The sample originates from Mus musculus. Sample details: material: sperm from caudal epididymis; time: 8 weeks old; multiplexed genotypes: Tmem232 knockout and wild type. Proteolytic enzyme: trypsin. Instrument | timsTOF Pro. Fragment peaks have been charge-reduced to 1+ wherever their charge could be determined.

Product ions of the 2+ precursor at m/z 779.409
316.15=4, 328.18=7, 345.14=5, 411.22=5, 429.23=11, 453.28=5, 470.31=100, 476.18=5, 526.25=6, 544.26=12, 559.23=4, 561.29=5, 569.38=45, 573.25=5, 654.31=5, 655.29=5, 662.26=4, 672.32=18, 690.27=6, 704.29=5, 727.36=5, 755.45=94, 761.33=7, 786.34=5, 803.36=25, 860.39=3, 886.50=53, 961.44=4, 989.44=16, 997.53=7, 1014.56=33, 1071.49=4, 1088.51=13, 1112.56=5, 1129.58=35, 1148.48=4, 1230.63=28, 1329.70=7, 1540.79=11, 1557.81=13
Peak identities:
470.31: y4
569.38: y5 +V
755.45: y6 +W
886.50: y7 +M
1014.56: y8 +Q
1129.58: y9 +D
1230.63: y10 +T
1329.70: y11 +V
328.18: b3 +LDV
429.23: b4 +T
544.26: b5 +D
672.32: b6 +Q
803.36: b7 +M
989.44: b8 +W
1088.51: b9 +V
453.28: y4-NH3
997.53: y8-NH3
1112.56: y9-NH3
411.22: b4-H2O
526.25: b5-H2O
654.31: b6-H2O
655.29: b6-NH3
786.34: b7-NH3
961.44: a8
1557.81: prec
316.15: internal DVT
345.14: internal TDQ
476.18: internal TDQM
Interpretation: LDVTDQMWVPVVR - 0.99
Molecular formula: C70H112N18O20S | Calculated mass: 1556.8021 Da | Taxon: Mus musculus | Measured neutral mass: 1556.803 Da